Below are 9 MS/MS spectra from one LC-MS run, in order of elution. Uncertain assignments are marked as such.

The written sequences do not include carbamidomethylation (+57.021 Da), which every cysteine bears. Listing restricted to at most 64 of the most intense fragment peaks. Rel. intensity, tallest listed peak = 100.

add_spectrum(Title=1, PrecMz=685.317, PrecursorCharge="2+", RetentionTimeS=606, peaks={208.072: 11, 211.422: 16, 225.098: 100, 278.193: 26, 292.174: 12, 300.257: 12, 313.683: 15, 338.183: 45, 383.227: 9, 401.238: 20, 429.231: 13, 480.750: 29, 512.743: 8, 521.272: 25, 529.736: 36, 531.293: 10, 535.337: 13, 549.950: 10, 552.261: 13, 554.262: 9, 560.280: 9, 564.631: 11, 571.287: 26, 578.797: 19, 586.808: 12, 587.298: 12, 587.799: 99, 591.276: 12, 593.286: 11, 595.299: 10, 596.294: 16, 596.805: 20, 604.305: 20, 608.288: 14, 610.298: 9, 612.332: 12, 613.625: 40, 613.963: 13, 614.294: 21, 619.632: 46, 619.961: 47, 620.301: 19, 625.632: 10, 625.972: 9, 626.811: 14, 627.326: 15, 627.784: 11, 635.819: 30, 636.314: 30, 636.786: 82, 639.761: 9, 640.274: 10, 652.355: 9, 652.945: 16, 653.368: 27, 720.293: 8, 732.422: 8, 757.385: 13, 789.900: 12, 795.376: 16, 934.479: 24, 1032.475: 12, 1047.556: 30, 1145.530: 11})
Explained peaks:
m/z 225.098: b2+
m/z 338.183: b3+
m/z 1047.556: y10-H3PO4+
m/z 934.479: y9-H3PO4+
m/z 535.337: y5+
m/z 1032.475: y9+
m/z 1145.530: y10+
m/z 732.422: y7-H3PO4+
Proposed sequence: SHISDQS[Phospho]PLSSK[Label:2H(4)] - 0.20 / SHIS[Phospho]DQSPLSSK[Label:2H(4)] - 0.15
Neutral mass: 1368.619 Da

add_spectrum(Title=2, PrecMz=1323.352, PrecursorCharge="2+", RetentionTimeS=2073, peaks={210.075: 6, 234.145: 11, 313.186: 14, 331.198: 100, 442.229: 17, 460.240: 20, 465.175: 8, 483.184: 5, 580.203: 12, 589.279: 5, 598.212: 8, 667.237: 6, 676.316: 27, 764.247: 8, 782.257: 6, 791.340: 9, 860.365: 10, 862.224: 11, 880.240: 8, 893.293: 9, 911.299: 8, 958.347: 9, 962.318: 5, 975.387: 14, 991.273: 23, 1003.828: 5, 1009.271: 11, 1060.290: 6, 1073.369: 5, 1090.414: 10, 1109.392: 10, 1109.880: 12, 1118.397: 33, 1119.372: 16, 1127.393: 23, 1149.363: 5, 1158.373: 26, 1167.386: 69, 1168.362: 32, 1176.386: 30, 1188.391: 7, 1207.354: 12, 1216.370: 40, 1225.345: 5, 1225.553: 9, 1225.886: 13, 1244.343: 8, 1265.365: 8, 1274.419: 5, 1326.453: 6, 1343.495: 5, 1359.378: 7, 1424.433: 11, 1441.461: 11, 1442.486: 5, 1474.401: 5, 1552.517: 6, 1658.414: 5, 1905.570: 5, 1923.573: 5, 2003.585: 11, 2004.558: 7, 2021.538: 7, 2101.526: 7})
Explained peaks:
m/z 331.198: y3+
m/z 676.316: y6+
m/z 991.273: b8-H2O+
m/z 460.240: y4+
m/z 442.229: y4-H2O+
m/z 975.387: y9-H3PO4+
m/z 313.186: y3-H2O+
m/z 580.203: b5-H2O+
m/z 234.145: y2+
m/z 1009.271: b8+
m/z 862.224: b7-H2O+
m/z 1090.414: y10-H3PO4+
m/z 860.365: y8-H3PO4+
m/z 958.347: y8+
m/z 791.340: y7+
m/z 465.175: b4-H2O+
m/z 911.299: b8-H3PO4+
m/z 880.240: b7+
m/z 598.212: b5+
m/z 1188.391: y10+
m/z 667.237: b6-H3PO4+
m/z 782.257: b7-H3PO4+
m/z 589.279: y5+
m/z 483.184: b4+
m/z 1073.369: y9+
Proposed sequence: ESEHDS[Phospho]DES[Phospho]S[Phospho]DDDS[Phospho]DSEEPSK - 0.98
Theoretical neutral mass: 2644.6813 Da
Protein: Receptor-type tyrosine-protein phosphatase C (PTPRC, P08575)
Residues: 996-1016
Organism: Homo sapiens
Neutral mass: 2644.689 Da

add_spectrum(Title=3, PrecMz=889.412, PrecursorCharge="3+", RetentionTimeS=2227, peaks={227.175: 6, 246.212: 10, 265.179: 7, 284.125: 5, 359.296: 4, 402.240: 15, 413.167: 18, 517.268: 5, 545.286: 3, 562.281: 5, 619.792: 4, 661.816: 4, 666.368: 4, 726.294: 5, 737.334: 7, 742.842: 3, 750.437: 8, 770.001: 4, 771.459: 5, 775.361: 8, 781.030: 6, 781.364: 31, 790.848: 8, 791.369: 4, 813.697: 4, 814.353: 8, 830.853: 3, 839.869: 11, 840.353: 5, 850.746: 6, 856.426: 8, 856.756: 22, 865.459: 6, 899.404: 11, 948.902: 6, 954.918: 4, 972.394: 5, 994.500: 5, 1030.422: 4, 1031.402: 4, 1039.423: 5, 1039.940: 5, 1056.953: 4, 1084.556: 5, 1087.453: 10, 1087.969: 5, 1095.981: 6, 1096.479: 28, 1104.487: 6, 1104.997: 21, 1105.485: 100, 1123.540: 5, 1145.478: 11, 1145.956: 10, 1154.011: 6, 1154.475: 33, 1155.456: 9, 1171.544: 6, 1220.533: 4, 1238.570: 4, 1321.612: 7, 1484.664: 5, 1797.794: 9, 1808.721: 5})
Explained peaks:
m/z 1105.485: y19-H3PO4++
m/z 1154.475: y19++
m/z 856.756: p-H3PO4+++
m/z 413.167: int(PGEE)
m/z 402.240: y3+
m/z 899.404: y15-H3PO4++
m/z 1145.478: y19-H2O++
m/z 246.212: int(LK[Label:2H(4)])
m/z 1145.956: y19-NH3++
m/z 1797.794: y15-H3PO4+
m/z 750.437: y6+
m/z 1321.612: y11-H3PO4+
m/z 265.179: y2+
m/z 227.175: b2+
m/z 1171.544: y20-H3PO4++
m/z 865.459: y7+
m/z 1123.540: y9+
m/z 517.268: y4+
m/z 284.125: int(PGE)
m/z 994.500: y8+
m/z 771.459: b7+
m/z 562.281: y9++
m/z 1484.664: y12-H3PO4+
m/z 1238.570: y10+
m/z 1056.953: y18-H3PO4++
m/z 1220.533: y20++
m/z 359.296: b3+
m/z 619.792: y10++
m/z 742.842: y12-H3PO4++
Proposed sequence: LLK[Label:2H(4)]PGEEPSEYT[Phospho]DEEDTK[Label:2H(4)]DHNK[Label:2H(4)] - 0.95
Theoretical neutral mass: 2665.2186 Da
Protein: Membrane-associated progesterone receptor component 2 (PGRMC2, O15173)
Residues: 200-221
Organism: Homo sapiens
Neutral mass: 2665.214 Da

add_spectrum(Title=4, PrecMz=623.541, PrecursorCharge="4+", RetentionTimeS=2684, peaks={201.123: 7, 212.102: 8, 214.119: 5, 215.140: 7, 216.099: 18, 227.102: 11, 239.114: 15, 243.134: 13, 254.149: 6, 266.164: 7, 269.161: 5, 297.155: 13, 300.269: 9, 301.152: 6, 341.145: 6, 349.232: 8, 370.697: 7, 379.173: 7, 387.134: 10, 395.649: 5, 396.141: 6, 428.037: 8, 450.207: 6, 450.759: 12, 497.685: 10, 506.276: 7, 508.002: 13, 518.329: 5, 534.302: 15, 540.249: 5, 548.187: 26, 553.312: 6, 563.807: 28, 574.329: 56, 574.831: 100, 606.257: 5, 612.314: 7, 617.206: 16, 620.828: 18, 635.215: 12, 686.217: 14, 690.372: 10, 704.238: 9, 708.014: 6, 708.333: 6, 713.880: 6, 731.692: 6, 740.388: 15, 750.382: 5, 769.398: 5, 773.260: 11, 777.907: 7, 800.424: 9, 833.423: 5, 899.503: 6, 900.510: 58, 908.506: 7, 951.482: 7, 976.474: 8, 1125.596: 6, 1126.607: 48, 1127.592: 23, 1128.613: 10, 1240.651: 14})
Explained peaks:
m/z 900.510: y8+
m/z 1126.607: y10+
m/z 563.807: y10++
m/z 548.187: b5+
m/z 216.099: int(SQ)
m/z 620.828: y11++
m/z 617.206: b6-H2O+
m/z 740.388: y14-H2O++
m/z 239.114: b2+
m/z 1240.651: y11+
m/z 635.215: b6+
m/z 450.759: y8++
m/z 227.102: int(PE)
m/z 497.685: b10++
m/z 690.372: y6+
m/z 704.238: b7-H2O+
m/z 212.102: int(NP)
m/z 612.314: y11-NH3++
m/z 266.164: y2+
m/z 777.907: y15++
m/z 506.276: y9-H2O++
m/z 379.173: b4-H3PO4+
m/z 201.123: int(SL)
m/z 713.880: y13++
m/z 553.312: y5+
m/z 341.145: int(NPE)
m/z 450.207: b5-H3PO4+
m/z 396.141: b8-H2O++
m/z 301.152: int(SVN)
m/z 214.119: int(VN)
m/z 769.398: y15-NH3++
m/z 833.423: y16-NH3++
Proposed sequence: THS[Phospho]AASSSQGASVNPEPLHSSLDK[Label:2H(4)] - 0.98
Theoretical neutral mass: 2490.1326 Da
Protein: Hamartin (TSC1, Q92574)
Residues: 519-542
Organism: Homo sapiens
Neutral mass: 2490.135 Da

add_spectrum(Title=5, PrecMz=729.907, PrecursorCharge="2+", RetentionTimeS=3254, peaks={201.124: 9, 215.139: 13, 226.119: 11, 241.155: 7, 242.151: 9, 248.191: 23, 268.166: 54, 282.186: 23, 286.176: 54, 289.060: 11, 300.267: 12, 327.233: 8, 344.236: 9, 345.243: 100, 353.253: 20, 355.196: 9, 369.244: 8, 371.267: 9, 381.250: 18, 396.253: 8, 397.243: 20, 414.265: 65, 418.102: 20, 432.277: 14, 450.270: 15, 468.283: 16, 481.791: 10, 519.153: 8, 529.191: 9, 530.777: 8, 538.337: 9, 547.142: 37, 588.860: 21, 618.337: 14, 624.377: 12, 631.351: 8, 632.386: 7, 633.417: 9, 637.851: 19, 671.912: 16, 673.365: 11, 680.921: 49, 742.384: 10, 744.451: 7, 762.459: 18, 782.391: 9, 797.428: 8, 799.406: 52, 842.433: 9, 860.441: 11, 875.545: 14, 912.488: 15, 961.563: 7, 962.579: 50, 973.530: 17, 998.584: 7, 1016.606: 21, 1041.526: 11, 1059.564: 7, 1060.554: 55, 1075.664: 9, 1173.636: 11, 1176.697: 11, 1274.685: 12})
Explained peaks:
m/z 345.243: y3+
m/z 414.265: y4-H2O+
m/z 1060.554: y9+
m/z 268.166: b3-H2O+
m/z 286.176: b3+
m/z 962.579: y9-H3PO4+
m/z 680.921: p-H3PO4++
m/z 248.191: y2+
m/z 588.860: y11-H3PO4++
m/z 637.851: y11++
m/z 762.459: y7-H3PO4+
m/z 381.250: b4-H2O+
m/z 973.530: y8+
m/z 468.283: b5-H2O+
m/z 875.545: y8-H3PO4+
m/z 432.277: y4+
m/z 215.139: int(TI)
m/z 624.377: y12-H3PO4++
m/z 1274.685: y11+
m/z 673.365: y12++
m/z 860.441: y7+
m/z 1173.636: y10+
m/z 481.791: y9-H3PO4++
m/z 538.337: y10-H3PO4++
m/z 1075.664: y10-H3PO4+
m/z 201.124: int(IS)
m/z 633.417: y6-H3PO4+
m/z 842.433: y7-H2O+
m/z 530.777: y9++
m/z 327.233: y3-H2O+
Proposed sequence: IATISLES[Phospho]K[Label:2H(4)]SPPK[Label:2H(4)] - 0.80 / IATISLESK[Label:2H(4)]S[Phospho]PPK[Label:2H(4)] - 0.15
Protein: Histone-lysine N-methyltransferase, H3 lysine-79 specific (DOT1L, Q8TEK3)
Residues: 1204-1216
Organism: Homo sapiens
Neutral mass: 1457.799 Da

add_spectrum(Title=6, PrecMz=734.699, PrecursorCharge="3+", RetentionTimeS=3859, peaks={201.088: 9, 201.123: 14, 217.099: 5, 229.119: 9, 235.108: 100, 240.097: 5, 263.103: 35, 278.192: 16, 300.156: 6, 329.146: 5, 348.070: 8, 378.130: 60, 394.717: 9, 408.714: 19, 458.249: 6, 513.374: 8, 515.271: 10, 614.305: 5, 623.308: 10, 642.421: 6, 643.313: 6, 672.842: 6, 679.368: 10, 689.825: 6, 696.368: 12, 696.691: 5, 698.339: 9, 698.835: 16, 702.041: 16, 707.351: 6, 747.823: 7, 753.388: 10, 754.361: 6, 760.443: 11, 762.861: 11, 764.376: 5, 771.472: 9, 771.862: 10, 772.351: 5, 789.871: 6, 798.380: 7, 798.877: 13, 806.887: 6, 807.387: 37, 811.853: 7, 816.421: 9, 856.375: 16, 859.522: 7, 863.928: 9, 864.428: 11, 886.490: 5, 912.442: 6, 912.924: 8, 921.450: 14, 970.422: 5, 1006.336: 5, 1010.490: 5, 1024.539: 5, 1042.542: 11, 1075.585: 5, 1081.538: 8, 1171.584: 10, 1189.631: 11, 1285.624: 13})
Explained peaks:
m/z 408.714: b7++
m/z 702.041: p-H3PO4+++
m/z 278.192: y2+
m/z 760.443: y7-H3PO4+
m/z 1189.631: y11-H3PO4+
m/z 515.271: b9++
m/z 623.308: b11++
m/z 679.368: b6+
m/z 816.421: b7+
m/z 458.249: b8++
m/z 672.842: b12++
m/z 1075.585: y10-H3PO4+
m/z 764.376: b14-H3PO4++
m/z 614.305: b11-H2O++
Proposed sequence: R[Label:13C(6)]PGQSFHVNSEVNS[Phospho]VLSPR[Label:13C(6)] - 0.45 / R[Label:13C(6)]PGQSFHVNSEVNSVLS[Phospho]PR[Label:13C(6)] - 0.45
Protein: Pumilio homolog 1 (PUM1, Q14671)
Residues: 193-211
Organism: Homo sapiens
Neutral mass: 2201.075 Da

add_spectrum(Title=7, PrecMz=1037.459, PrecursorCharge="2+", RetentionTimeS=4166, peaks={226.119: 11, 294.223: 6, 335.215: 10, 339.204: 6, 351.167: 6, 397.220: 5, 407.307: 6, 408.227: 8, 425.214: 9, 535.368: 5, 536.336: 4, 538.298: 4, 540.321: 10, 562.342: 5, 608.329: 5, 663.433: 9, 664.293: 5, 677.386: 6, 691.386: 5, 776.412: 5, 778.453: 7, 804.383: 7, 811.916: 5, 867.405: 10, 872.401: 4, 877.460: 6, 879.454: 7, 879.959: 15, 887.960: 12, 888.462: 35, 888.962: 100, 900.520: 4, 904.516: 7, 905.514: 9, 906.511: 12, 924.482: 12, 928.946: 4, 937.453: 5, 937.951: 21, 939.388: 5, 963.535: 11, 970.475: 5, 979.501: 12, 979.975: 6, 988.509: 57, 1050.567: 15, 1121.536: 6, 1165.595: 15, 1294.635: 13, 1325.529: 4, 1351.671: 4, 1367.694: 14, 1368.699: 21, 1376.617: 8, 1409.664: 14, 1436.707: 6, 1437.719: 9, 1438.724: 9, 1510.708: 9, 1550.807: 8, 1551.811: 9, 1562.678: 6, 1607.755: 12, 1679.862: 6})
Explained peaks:
m/z 1165.595: y10+
m/z 1050.567: y9+
m/z 1409.664: y12+
m/z 1294.635: y11+
m/z 1607.755: y14+
m/z 906.511: y7+
m/z 963.535: y8+
m/z 867.405: y16-H3PO4++
m/z 663.433: y5+
m/z 1510.708: y13+
m/z 778.453: y6+
m/z 804.383: y14++
m/z 294.223: y2+
m/z 407.307: y3+
m/z 535.368: y4+
Proposed sequence: ELGS[Phospho]PTDEDSGQDQQLLR[Label:13C(6)] - 0.99
Theoretical neutral mass: 2072.8995 Da
Protein: Peroxisome proliferator-activated receptor gamma coactivator 1-beta (PPARGC1B, Q86YN6)
Residues: 521-538
Organism: Homo sapiens
Neutral mass: 2072.903 Da

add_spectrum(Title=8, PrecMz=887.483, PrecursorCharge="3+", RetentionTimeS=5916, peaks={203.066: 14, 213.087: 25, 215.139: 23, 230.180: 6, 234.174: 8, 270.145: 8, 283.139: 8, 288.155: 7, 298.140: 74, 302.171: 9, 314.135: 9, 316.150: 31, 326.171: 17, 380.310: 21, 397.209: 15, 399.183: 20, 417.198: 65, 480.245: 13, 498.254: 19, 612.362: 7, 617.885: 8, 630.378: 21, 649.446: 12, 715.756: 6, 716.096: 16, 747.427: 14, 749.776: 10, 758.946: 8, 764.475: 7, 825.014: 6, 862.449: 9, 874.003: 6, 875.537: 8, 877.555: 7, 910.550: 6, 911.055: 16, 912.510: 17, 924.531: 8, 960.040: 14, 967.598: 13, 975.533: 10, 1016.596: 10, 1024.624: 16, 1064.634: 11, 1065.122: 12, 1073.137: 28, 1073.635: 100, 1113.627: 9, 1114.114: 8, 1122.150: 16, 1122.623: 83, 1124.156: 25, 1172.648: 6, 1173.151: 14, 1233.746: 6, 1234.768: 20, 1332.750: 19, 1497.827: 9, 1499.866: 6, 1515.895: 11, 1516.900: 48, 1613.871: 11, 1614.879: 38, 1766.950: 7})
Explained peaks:
m/z 1073.635: y20-H3PO4++
m/z 298.140: b3-H2O+
m/z 417.198: b4+
m/z 1516.900: y14-H3PO4+
m/z 1614.879: y14+
m/z 316.150: b3+
m/z 1124.156: y21-H3PO4++
m/z 213.087: int(PD)
m/z 215.139: int(IT)
m/z 630.378: int(PDIATK[Label:2H(4)])
m/z 380.310: y3+
m/z 399.183: b4-H2O+
m/z 1234.768: y11-H3PO4+
m/z 1332.750: y11+
m/z 498.254: int(PDIAT)
m/z 326.171: int(PDI)
m/z 1024.624: y9-H3PO4+
m/z 911.055: y17-H3PO4++
m/z 397.209: int(PDIA)
m/z 960.040: y17++
m/z 1173.151: y21++
m/z 203.066: b2+
m/z 747.427: y6+
m/z 967.598: y18-H3PO4++
m/z 649.446: y6-H3PO4+
m/z 975.533: y8+
m/z 1016.596: y18++
m/z 302.171: int(SIT)
m/z 314.135: int(TPD)
m/z 1113.627: y20-H2O++
m/z 862.449: y7+
m/z 875.537: y16-H3PO4++
m/z 617.885: y11-H3PO4++
m/z 758.946: y14-H3PO4++
m/z 234.174: int(TK[Label:2H(4)])
m/z 924.531: y16++
m/z 1114.114: y20-NH3++
m/z 283.139: int(PGQ)
m/z 877.555: y8-H3PO4+
m/z 288.155: a3+
m/z 764.475: y7-H3PO4+
m/z 825.014: y15-H3PO4++
m/z 874.003: y15++
m/z 230.180: int(K[Label:2H(4)]P)
Proposed sequence: DSITPDIATK[Label:2H(4)]PGQPLFLDSIS[Phospho]PK[Label:2H(4)]K[Label:2H(4)] - 0.85 / DSITPDIATK[Label:2H(4)]PGQPLFLDS[Phospho]ISPK[Label:2H(4)]K[Label:2H(4)] - 0.15
Theoretical neutral mass: 2659.4263 Da
Protein: Zinc finger protein 800 (ZNF800, Q2TB10)
Residues: 316-339
Organism: Homo sapiens
Neutral mass: 2659.427 Da

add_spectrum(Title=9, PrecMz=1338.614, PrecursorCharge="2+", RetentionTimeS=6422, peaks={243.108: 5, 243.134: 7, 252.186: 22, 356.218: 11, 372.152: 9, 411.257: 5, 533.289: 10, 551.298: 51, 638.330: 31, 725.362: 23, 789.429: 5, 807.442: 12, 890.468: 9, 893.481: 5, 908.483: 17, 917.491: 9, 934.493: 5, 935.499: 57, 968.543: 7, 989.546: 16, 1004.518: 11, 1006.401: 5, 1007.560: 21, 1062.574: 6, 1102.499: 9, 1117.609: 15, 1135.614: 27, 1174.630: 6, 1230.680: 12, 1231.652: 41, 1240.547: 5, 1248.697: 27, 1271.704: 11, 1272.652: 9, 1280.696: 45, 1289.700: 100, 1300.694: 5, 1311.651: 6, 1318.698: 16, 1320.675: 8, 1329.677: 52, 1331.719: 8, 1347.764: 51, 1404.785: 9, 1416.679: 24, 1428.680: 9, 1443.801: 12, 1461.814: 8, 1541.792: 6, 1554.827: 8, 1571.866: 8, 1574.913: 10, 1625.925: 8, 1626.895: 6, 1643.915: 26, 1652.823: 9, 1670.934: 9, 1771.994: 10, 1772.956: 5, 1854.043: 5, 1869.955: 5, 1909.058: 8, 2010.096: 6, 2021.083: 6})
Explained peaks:
m/z 1416.679: y12+
m/z 1318.698: y12-H3PO4+
m/z 372.152: b3+
m/z 968.543: y8+
m/z 411.257: y3+
m/z 243.108: b2+
Proposed sequence: NQEIQQGEDAFPPSS[Phospho]PLFAEPYK[Label:2H(4)] - 0.25 / NQEIQQGEDAFPPS[Phospho]SPLFAEPYK[Label:2H(4)] - 0.05
Neutral mass: 2675.213 Da

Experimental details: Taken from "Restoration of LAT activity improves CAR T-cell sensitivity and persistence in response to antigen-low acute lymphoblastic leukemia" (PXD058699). The sample is from Homo sapiens. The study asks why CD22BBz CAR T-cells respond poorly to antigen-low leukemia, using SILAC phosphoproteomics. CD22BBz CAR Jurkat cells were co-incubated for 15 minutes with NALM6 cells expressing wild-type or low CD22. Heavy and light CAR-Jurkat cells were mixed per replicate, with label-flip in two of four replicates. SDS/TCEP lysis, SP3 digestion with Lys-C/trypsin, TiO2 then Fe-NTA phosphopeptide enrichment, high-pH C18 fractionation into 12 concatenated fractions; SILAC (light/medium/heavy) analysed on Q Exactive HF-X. Sample conditions: strain: Jurkat (CD22BBz CAR clone) co-incubated with NALM6; material: cells; time: 15 min co-incubation; extract: phosphopeptides (TiO2 and Fe-NTA enrichment); fraction: high pH fraction 5. Peptides were generated by digestion with trypsin. Run on Q Exactive HF-X, fragmented with HCD.